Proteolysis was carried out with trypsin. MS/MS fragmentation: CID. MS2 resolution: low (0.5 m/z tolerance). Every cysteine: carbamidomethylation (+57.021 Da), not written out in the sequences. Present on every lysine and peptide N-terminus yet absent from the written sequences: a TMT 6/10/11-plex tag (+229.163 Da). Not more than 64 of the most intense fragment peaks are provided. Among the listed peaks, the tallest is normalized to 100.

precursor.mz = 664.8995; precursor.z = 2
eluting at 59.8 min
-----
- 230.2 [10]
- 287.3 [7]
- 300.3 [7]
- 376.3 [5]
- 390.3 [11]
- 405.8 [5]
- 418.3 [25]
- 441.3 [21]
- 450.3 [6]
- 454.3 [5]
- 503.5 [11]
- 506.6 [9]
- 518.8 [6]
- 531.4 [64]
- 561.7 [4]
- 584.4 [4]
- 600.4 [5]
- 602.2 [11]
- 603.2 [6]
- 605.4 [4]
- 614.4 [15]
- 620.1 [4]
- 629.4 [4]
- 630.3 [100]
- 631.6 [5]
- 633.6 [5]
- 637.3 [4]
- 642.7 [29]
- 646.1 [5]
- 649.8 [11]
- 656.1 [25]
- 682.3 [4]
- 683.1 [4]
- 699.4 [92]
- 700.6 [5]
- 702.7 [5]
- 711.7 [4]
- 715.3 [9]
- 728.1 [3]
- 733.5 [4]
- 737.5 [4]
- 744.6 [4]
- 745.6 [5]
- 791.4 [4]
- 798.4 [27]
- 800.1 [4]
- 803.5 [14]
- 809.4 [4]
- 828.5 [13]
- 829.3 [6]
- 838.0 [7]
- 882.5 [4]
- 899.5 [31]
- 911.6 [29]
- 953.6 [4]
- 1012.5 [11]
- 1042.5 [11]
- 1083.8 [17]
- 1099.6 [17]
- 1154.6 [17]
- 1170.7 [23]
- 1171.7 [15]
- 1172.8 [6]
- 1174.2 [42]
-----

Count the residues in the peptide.
Its length is 11 residues.

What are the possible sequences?
GMLVPTALAAR
Assignment confidence: very high
Competing matches: none in contention

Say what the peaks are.
  630.3 b4
  699.4 y7
  531.4 b3
  899.5 b7
  911.6 y9
  798.4 y8
  656.1 p-H2O(2+)
  418.3 b2
  1154.6 b10
  1083.8 b9
  828.5 b6
  503.5 a3
  602.2 y6 or a4
  1042.5 y10
  390.3 a2
  1012.5 b8
  287.3 b1
  700.6 y7+i
  584.4 y6-H2O
  682.3 y7-NH3

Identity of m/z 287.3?
The ion at m/z 287.3 is b1, corresponding to the first residue (G), charge 1+.